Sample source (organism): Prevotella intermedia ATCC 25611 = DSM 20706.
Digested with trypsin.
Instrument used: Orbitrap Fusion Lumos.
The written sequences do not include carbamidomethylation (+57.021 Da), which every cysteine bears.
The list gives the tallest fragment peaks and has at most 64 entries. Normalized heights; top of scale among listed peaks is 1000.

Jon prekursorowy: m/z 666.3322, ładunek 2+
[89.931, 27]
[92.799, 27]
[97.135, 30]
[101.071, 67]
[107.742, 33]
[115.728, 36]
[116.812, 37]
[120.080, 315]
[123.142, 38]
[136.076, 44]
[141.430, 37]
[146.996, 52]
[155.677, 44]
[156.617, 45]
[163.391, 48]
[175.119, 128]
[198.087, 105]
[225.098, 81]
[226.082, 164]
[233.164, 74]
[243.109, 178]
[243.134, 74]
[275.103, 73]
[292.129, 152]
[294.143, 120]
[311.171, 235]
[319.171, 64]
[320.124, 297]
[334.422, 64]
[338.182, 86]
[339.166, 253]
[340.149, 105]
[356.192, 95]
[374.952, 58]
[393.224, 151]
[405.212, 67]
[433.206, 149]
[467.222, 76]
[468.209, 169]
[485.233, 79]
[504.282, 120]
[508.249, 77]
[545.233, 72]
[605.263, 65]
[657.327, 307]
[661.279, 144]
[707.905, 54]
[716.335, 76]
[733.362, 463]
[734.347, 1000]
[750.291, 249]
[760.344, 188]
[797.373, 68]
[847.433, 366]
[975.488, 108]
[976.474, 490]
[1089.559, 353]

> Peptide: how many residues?
It has 11 residues.

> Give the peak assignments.
y1	175.119
y3	393.224
y4	508.249
y6	734.347
y7	847.433
y8	976.474
y9	1089.559
b2	243.109
b3	356.192
b4	485.233
y6-H2O	716.335
b2-H2O	225.098
b2-NH3	226.082
b3-H2O	338.182
b3-NH3	339.166
b4-H2O	467.222
b4-NH3	468.209
a1	101.071
precursor-H2O^2	657.327
int. IE	243.134
imm F	120.080

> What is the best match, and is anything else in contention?
QNIELPEN(deam)AFR
ID confidence: 99%

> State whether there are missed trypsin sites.
Missed cleavages: none.

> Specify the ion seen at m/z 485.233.
Peak at m/z 485.233, assigned b4: the first 4 residues (QNIE), charge 1+.